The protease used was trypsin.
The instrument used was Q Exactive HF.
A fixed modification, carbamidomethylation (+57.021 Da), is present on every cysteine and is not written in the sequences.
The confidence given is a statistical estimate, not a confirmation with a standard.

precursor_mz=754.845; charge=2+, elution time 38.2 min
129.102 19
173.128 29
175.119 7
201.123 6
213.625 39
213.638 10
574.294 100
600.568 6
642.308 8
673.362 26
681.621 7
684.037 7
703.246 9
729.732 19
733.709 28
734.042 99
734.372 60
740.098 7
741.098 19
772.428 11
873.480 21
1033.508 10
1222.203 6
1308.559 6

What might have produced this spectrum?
{"SIDCCTVVPQSSR": "99%"}

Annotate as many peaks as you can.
{"y5": 574.294, "a2": 173.128, "y6": 673.362, "y8": 873.480, "y7": 772.428, "y9": 1033.508, "y1": 175.119, "b2": 201.123, "y11": 1308.559}

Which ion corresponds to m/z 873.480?
Peak at m/z 873.480, assigned y8: the last 8 residues (TVVPQSSR), charge 1+.

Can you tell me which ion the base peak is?
Peak m/z 574.294 -> y5: the last 5 residues (PQSSR), charge 1+.